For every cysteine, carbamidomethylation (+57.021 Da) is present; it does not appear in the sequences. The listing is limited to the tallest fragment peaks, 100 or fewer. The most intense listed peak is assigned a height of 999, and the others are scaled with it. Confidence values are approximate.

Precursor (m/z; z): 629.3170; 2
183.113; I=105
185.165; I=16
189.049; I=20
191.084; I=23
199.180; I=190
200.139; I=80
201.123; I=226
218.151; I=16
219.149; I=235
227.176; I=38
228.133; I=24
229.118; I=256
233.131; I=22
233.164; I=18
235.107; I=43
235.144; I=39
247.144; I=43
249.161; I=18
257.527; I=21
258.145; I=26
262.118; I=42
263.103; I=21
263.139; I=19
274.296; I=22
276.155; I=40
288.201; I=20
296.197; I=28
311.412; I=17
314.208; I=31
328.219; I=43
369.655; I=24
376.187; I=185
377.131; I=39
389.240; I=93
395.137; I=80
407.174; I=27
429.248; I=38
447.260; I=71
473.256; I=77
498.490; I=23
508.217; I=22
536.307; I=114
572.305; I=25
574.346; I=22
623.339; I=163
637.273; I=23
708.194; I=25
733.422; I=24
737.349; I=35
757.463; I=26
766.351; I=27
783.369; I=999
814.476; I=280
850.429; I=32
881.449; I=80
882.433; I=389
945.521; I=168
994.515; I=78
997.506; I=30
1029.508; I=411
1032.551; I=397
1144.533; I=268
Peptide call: LDFVCSFLQ[Deamidated]K (0.99)
Modifications: deamidation on Q9
Formula: C58H88N12O17S
Mass error: +6.6 ppm
Matched intensity: 61%
Bonds covered: 8 of 9
Neutral mass: 1256.619 Da
Stretches of unproven order: Q9-K10
Ion assignments: a2 (201.123); int FV-CO (219.149); b2 (229.118); int SF (235.107); int FV (247.144); y2-H2O (258.145); int DF (263.103); y2 (276.155); b3 (376.187); int CSF-H2O (377.131); y3 (389.240); int CSF (395.137); int FVC (407.174); y4 (536.307); y5 (623.339); y6-NH3 (766.351); y6 (783.369); y7 (882.433); y8 (1029.508); y9 (1144.533)

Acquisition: Derived from Homo sapiens. Sample conditions: run type: fraction series; material: cell lysate tryptic digest; method: 2D SCX-RP UHPLC-MS/MS, long gradients; fraction: SCX 20 mM salt step. Protein cleavage by trypsin. Which fragmentation method? HCD.